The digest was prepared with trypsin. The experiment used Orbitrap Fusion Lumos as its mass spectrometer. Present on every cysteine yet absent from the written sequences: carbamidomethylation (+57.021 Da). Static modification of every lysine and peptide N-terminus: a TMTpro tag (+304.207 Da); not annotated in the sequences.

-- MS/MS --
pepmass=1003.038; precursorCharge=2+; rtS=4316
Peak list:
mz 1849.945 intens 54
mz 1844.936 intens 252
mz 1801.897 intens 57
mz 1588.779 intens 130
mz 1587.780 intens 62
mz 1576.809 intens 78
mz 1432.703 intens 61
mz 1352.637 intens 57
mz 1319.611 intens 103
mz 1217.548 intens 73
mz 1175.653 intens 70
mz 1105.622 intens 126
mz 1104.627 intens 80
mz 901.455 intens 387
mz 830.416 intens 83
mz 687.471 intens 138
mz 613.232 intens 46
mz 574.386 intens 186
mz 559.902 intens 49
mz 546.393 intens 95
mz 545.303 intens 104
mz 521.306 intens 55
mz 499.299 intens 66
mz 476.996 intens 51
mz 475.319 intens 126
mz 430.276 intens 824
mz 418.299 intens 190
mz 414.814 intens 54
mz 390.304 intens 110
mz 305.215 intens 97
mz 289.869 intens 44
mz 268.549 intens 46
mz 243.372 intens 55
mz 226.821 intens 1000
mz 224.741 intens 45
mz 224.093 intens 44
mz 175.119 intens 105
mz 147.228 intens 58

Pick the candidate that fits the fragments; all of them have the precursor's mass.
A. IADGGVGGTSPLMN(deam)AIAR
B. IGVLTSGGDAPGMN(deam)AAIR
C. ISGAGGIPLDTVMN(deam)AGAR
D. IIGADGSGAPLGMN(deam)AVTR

Candidate B: IGVLTSGGDAPGMN(deam)AAIR.

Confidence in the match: confident
Identified fragments: 175.119 [y1], 430.276 [y4], 545.303 [y5], 830.416 [y8], 901.455 [y9], 1217.548 [y13], 1587.780 [y17], 418.299 [b1], 475.319 [b2], 574.386 [b3], 687.471 [b4], 1104.627 [b9], 1175.653 [b10], 390.304 [a1], 546.393 [a3], 305.215 [cleaved tag]